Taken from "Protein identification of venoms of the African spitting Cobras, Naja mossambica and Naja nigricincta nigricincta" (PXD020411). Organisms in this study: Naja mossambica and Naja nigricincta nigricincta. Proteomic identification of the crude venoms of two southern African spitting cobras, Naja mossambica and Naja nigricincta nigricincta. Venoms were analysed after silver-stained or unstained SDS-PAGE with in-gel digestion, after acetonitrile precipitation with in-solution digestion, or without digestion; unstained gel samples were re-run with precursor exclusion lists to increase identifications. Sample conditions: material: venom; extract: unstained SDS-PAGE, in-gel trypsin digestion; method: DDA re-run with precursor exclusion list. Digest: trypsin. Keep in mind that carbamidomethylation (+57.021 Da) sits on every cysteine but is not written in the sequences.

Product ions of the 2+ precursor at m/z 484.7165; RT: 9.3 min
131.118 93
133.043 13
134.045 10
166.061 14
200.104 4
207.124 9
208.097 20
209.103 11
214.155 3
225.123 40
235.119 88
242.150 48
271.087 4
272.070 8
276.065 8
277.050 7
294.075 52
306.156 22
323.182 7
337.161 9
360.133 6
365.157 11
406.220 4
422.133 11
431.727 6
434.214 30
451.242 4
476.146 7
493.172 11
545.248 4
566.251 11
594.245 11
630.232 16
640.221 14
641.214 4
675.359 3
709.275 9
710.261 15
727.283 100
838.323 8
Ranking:
1) LQPHAQCD	99%
Modified residues: only the fixed ones | Molecular formula: C39H61N13O14S | Explained intensity: 71% | Precursor neutral mass: 967.418 Da | Specificity: one end was not made by the enzyme | Stretches of unproven order: L1-Q2
Peaks accounted for: 134.045 = y1 | 294.075 = y2 | 422.133 = y3 | 493.172 = y4 | 630.232 = y5 | 727.283 = y6 | 242.150 = b2 | 675.359 = b6 | 276.065 = y2-H2O | 476.146 = y4-NH3 | 709.275 = y6-H2O | 710.261 = y6-NH3 | 225.123 = b2-NH3 | 214.155 = a2 | 200.104 = int. AQ | 207.124 = int. PH-CO | 209.103 = int. HA | 235.119 = int. PH | 306.156 = int. PHA | 337.161 = int. HAQ | 360.133 = int. AQC | 434.214 = int. QPHA | 594.245 = int. PHAQC | 133.043 = immonium C(cam)